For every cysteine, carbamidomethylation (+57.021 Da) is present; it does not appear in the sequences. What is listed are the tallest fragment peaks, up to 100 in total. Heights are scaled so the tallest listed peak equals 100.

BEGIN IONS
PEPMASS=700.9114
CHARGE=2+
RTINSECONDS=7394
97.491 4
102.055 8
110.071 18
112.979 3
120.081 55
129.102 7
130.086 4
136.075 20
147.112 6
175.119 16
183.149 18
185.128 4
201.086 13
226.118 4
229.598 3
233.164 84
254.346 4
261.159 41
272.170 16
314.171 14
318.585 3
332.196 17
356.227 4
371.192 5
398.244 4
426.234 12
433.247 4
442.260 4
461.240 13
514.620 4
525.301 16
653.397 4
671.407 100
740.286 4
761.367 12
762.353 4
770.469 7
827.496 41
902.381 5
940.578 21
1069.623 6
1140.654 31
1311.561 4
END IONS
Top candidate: FIAELGVPLSQVK (confidence 99%)
Modifications: none; Mass error: +0.5 ppm; Bonds covered: 7 of 12; From protein: Transcriptional regulator Kaiso (Zbtb33, Q8BN78); Taxon: Mus musculus; Residues whose order the peaks leave open: F1-I2, P8-V12
Explained peaks: 102.055 Imm-E, 120.081 Imm-F, 129.102 y1-H2O, 130.086 y1-NH3, 147.112 y1, 185.128 IA internal, 201.086 AE internal, 233.164 a2, 261.159 b2, 314.171 IAE internal, 332.196 b3, 356.227 y3-H2O, 371.192 AELG internal, 426.234 PLSQ internal, 461.240 b4, 525.301 PLSQV internal, 653.397 y6-H2O, 671.407 y6, 770.469 y7, 827.496 y8, 940.578 y9, 1069.623 y10, 1140.654 y11

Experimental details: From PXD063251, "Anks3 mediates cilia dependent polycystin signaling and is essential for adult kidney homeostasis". Sample origin: Mus musculus. Experimental condition: strain: Pkd1 flox/flox; Pax8rtTA; TetOCre; material: primary kidney cell culture; extract: anti-Anks3 immunoprecipitate, 75 kDa gel band. The digesting enzyme was trypsin. Mass spectrometer used: Q Exactive Plus.